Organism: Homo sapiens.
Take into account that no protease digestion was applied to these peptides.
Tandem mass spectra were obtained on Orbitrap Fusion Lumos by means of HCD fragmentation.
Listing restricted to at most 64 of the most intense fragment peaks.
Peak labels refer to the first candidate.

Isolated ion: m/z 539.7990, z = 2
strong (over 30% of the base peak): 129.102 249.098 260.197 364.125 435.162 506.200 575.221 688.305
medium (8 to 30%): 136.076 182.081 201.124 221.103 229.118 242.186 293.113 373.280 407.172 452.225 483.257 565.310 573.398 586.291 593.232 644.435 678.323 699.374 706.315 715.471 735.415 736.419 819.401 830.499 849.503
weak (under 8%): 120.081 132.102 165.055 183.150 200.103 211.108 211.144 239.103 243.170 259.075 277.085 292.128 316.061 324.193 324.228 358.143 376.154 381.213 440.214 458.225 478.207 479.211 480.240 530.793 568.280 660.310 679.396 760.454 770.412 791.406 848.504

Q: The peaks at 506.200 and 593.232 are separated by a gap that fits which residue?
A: The separation is 87.032, consistent with serine (S) at residue mass 87.032.

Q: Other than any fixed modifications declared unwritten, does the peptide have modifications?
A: Yes, it is modified: cyclisation to pyroglutamate on the N-terminus.

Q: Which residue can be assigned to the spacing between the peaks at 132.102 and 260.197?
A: Observed 128.095, residue mass 128.095, matched to lysine (K).

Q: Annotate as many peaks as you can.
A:
| m/z | ion |
|---|---|
| 132.102 | y1 +L |
| 260.197 | y2 +K |
| 373.280 | y3 +L |
| 573.398 | y5 +SL |
| 644.435 | y6 +A |
| 715.471 | y7 +A |
| 830.499 | y8 +D |
| 249.098 | b2 +[-17.0265]-QH |
| 364.125 | b3 +D |
| 435.162 | b4 +A |
| 506.200 | b5 +A |
| 593.232 | b6 +S |
| 706.315 | b7 +L |
| 819.401 | b8 +L |
| 242.186 | y2-18 |
| 243.170 | y2-17 |
| 575.221 | b6-18 |
| 688.305 | b7-18 |
| 221.103 | a2 |
| 478.207 | a5 |
| 678.323 | a7 |
| 791.406 | a8 |
| 530.793 | precursor-18^2 |
| 201.124 | SL internal |

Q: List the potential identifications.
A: [-17.0265]-QHDAASLLKL - 99%
Likely co-fragmented peptide: EVIGLLGGRY/2 at m/z 538.81, with y1 182.081, b2 229.118, y4 452.225, y5 565.310, y7 735.415, y8 848.504